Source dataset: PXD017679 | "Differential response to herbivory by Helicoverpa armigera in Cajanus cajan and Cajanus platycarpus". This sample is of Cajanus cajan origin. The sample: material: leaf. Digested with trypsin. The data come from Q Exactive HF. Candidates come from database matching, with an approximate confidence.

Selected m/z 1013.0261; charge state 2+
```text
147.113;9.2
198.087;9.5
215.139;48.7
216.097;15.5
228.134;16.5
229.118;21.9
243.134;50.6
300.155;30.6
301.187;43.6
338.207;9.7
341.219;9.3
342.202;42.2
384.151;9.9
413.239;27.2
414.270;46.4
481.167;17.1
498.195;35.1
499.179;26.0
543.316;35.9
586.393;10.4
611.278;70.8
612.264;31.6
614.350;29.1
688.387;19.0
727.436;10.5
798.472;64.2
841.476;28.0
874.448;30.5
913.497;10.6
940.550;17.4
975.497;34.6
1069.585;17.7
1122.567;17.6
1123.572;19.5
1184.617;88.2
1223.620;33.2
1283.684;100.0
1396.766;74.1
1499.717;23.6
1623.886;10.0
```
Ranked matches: {"EGSQNLLVDEVNLAEIGPK": "99%"}
Molecular formula: C87H145N23O32 | Organism: Cajanus cajan
Identified fragments:
```text
147.113;9.2 (y1)
198.087;9.5 (internal SQ-H2O)
215.139;48.7 (internal EI-CO)
216.097;15.5 (internal SQ)
228.134;16.5 (internal NL)
229.118;21.9 (internal EV)
243.134;50.6 (internal EI)
300.155;30.6 (internal EIG)
301.187;43.6 (y3)
338.207;9.7 (?)
341.219;9.3 (internal NLL)
342.202;42.2 (?)
384.151;9.9 (b4-H2O)
413.239;27.2 (?)
414.270;46.4 (y4)
481.167;17.1 (?)
498.195;35.1 (b5-H2O)
499.179;26.0 (b5-NH3)
543.316;35.9 (y5)
586.393;10.4 (?)
611.278;70.8 (b6-H2O)
612.264;31.6 (b6-NH3)
614.350;29.1 (y6)
688.387;19.0 (?)
727.436;10.5 (y7)
798.472;64.2 (?)
841.476;28.0 (y8)
874.448;30.5 (?)
913.497;10.6 (?)
940.550;17.4 (y9)
975.497;34.6 (?)
1069.585;17.7 (y10)
1122.567;17.6 (?)
1123.572;19.5 (?)
1184.617;88.2 (y11)
1223.620;33.2 (?)
1283.684;100.0 (y12)
1396.766;74.1 (y13)
1499.717;23.6 (?)
1623.886;10.0 (y15)
```